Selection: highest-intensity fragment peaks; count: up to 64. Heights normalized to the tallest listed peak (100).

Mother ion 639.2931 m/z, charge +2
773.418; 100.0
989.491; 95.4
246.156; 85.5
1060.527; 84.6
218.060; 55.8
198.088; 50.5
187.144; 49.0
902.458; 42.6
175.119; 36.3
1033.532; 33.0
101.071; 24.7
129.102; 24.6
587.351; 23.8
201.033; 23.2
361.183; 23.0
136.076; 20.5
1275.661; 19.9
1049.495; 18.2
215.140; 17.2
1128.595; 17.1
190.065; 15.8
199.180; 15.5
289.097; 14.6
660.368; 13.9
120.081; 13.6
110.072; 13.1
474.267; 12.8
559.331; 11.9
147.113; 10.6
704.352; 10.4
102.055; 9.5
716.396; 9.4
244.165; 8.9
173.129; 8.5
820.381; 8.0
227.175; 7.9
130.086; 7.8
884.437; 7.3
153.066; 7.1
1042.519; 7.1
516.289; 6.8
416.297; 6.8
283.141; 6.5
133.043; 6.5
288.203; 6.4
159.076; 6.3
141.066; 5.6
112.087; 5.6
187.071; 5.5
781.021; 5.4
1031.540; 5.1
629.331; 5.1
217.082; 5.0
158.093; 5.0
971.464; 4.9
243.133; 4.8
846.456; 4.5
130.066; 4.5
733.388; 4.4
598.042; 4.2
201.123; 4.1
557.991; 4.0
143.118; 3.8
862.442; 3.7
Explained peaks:
ion	m/z
y(1) +R	175.119
y(2) +A	246.156
y(3) +D	361.183
y(4) +L	474.267
y(5) +L	587.351
y(6) +E	716.396
y(7) +G	773.418
y(8) +E	902.458
y(9) +S	989.491
y(10) +A	1060.527
b(2) +GC(cam)	218.060
b(3) +A	289.097
y(1)-NH3	158.093
y(10)-H2O	1042.519
a(2)	190.065
int(AS-H2O)	141.066
int(AS)	159.076
int(EG)	187.071
int(LL-CO)	199.180
int(EL-CO)	215.140
int(SE)	217.082
int(LL)	227.175
int(EL)	243.133
E immonium	102.055
R-NH3 immonium	112.087
C(cam) immonium	133.043
Ranked matches:
1) GC(cam)ASEGELLDAR (99%)
Mods: carbamidomethylation on C2; Chemical formula: C50H84N16O21S; Calculated mass: 1276.5718 Da; Intensity explained: 59%; Backbone bonds with an ion: 10 of 11; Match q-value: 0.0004; Neutral mass: 1276.572 Da

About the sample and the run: Organism of origin: Trypanosoma brucei. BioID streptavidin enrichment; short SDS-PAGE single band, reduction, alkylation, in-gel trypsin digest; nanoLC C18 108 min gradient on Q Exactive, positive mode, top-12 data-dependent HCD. Sample conditions: material: cells; time: bloodstream form. Enzyme: trypsin. Data were collected on Q Exactive. The peak lists were processed by MaxQuant, which moves fragments of known charge to their 1+ m/z.